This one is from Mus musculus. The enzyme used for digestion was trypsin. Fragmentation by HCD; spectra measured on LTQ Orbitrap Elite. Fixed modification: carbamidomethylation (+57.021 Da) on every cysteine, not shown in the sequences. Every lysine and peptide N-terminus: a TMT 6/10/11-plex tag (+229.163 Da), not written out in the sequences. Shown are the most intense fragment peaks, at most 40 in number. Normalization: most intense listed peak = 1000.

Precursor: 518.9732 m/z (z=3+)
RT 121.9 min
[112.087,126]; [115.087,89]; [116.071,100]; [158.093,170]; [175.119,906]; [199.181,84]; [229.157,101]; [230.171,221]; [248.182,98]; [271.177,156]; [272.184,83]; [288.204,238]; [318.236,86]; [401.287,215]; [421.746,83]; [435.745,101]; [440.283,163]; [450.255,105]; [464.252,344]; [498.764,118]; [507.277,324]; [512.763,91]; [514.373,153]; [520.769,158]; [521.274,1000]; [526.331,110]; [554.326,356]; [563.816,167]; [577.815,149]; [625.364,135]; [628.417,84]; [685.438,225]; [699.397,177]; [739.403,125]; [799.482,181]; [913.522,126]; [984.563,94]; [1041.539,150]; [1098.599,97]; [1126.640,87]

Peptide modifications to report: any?
Modifications to report: none.

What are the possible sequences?
ARNANNGNLLLR (prob. 0.99)

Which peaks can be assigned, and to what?
y1+: 175.119
y2+: 288.204
y3+: 401.287
y4+: 514.373
y5+: 628.417
y6+: 685.438
y7+: 799.482
y8+: 913.522
y9+: 984.563
y10+: 1098.599
b2++: 229.157
b6++: 435.745
b7++: 464.252
b8+: 1041.539
b8++: 521.274
b9++: 577.815
y1-NH3+: 158.093
y2-NH3+: 271.177
b2-NH3+: 440.283
b3-NH3+: 554.326
b4-NH3+: 625.364
b5-NH3+: 739.403
b8-NH3++: 512.763
imm(R-NH3): 112.087
intact tag: 230.171

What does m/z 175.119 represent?
Ion: y1+. m/z: 175.119. Corresponds to the last residue (R), charge 1+.

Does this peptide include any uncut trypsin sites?
The chain stayed uncut after R2, which makes 1.